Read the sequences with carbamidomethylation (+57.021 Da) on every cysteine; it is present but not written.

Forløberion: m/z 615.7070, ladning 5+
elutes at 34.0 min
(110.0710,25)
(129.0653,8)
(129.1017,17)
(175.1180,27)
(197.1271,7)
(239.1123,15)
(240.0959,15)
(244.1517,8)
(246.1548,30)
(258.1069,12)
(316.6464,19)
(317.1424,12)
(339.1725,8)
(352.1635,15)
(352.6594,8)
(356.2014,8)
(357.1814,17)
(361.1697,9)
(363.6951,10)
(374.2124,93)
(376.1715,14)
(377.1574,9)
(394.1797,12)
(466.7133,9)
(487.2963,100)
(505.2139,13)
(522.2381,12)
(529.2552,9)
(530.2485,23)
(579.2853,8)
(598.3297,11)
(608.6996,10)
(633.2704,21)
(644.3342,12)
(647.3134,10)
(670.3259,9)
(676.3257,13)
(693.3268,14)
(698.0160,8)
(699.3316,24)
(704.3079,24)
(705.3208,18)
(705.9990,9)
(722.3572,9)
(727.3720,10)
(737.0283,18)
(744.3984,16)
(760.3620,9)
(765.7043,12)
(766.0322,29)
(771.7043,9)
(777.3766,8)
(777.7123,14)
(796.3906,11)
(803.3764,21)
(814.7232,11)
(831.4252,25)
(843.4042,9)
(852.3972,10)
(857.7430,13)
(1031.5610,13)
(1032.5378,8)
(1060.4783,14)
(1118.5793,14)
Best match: QQHQQAVEQIAKAEETHSSLSQELQAR - 0.90
Modified residues: none; Molecular formula: C127H208N42O47; Calculated mass: 3073.5177 Da; Bonds covered: 11 of 26
What each peak is: y1 = 175.12, y2 = 246.15, y3 = 374.21, y4 = 487.30, y4++ = 244.15, y6 = 744.40, y7 = 831.43, y10 = 1118.58, y15++ = 843.40, b3 = 394.18, b4 = 522.24, b6++ = 361.17, b21+++ = 777.71, y3-H2O = 356.20, y5-H2O = 598.33, y6-NH3 = 727.37, y6-H2O++ = 363.70, y12-NH3++ = 670.33, b2-H2O = 239.11, b2-NH3 = 240.10, b3-H2O = 376.17, b3-NH3 = 377.16, b4-NH3 = 505.21, b5-NH3 = 633.27, b5-H2O++ = 316.65, b5-NH3++ = 317.14, b6-NH3 = 704.31, b6-H2O++ = 352.16, b6-NH3++ = 352.66, b7-NH3 = 803.38, b8-NH3++ = 466.71, b9-NH3 = 1060.48, b9-H2O++ = 530.25, internal EQ = 258.11, H immonium = 110.07

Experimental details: Species: Homo sapiens. Enzyme used for proteolysis: trypsin. Precursor fragmentation: HCD.